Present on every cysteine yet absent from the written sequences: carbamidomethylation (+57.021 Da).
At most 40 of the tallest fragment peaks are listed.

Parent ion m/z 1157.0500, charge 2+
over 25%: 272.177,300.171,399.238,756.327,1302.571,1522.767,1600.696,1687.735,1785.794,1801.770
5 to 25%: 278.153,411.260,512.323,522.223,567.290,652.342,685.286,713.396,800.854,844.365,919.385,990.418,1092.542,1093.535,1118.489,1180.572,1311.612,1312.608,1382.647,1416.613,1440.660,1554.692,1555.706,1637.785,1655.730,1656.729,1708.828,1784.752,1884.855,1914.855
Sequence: WLVLNSPSNPSGAAYAFDEM(ox)K
Reliability: near certain
Also possible: nothing close
Mods: oxidation on M20 | Formula: C104H153N25O33S | Intensity explained: 66% | From protein: Aminotransferase (EHO51_08570, A0A3G8M4Z8) | Position in protein: 167-187 | Observed mass: 2312.085 Da | Residues the ladder does not order: W1-L2, P7-S8, P10-S11, G12-A13, F17-K21
Fragment annotation: 1302.571 [y12+] | 1600.696 [y15+] | 300.171 [b2+] | 399.238 [b3+] | 1687.735 [y16+] | 272.177 [a2+] | 1801.770 [y17+] | 756.327 [y6+] | 919.385 [y7+] | 990.418 [y8+] | 685.286 [y5+] | 1784.752 [y17-NH3+] | 1118.489 [y10+] | 1914.855 [y18+] | 713.396 [b6+] | 1416.613 [y13+] | 512.323 [b4+] | 800.854 [y15++] | 844.365 [y16++]
Likely co-fragmented peptide: LGTVAYADPQQEQFLGYSLGR (2+), giving 652.342 [y6+] | 1522.767 [y13+] | 1637.785 [y14+] | 1708.828 [y15+]

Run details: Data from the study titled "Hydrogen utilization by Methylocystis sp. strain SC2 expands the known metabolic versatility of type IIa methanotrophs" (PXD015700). Material from Methylocystis hydrogenophila was analysed. The sample: strain: SC2; material: cells. Digestion of the proteins employed trypsin. Spectra were acquired on Q Exactive.